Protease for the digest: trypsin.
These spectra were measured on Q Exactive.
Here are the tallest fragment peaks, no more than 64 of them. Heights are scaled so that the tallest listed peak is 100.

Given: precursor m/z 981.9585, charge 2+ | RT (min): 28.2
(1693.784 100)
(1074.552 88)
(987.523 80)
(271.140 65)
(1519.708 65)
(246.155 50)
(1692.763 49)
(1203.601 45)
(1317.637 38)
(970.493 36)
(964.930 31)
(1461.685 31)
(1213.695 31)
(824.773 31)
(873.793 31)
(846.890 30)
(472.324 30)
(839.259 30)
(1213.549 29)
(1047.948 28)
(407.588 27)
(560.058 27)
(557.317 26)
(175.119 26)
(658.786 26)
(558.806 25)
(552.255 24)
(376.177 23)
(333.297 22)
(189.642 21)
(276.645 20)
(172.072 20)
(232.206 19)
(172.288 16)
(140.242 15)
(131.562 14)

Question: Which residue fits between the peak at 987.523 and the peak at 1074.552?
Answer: The spacing comes out at 87.029. That corresponds to serine (S), residue mass 87.032.

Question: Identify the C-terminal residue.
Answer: Arginine, i.e. R.

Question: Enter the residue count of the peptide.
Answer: 20 residues.

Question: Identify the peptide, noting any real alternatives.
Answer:
1. NGVSSGGSNESNGNTELIAR [99%]

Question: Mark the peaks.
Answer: 175.119 = y1; 246.155 = y2; 472.324 = y4; 987.523 = y9; 1074.552 = y10; 1203.601 = y11; 1317.637 = y12; 1461.685 = y14; 1692.763 = y17; 846.890 = y17++; 172.072 = b2; 271.140 = b3; 970.493 = y9-NH3

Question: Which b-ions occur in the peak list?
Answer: b2 and b3.

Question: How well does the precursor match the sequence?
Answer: The calculated value is m/z 981.9592, and the resulting error is -0.7 ppm.

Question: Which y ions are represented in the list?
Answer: y1, y2, y4, y9, y10, y11, y12, y14 and y17.

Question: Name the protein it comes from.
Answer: Potassium-transporting ATPase KdpC subunit 1 (kdpC1, P65213), residues 84 to 103.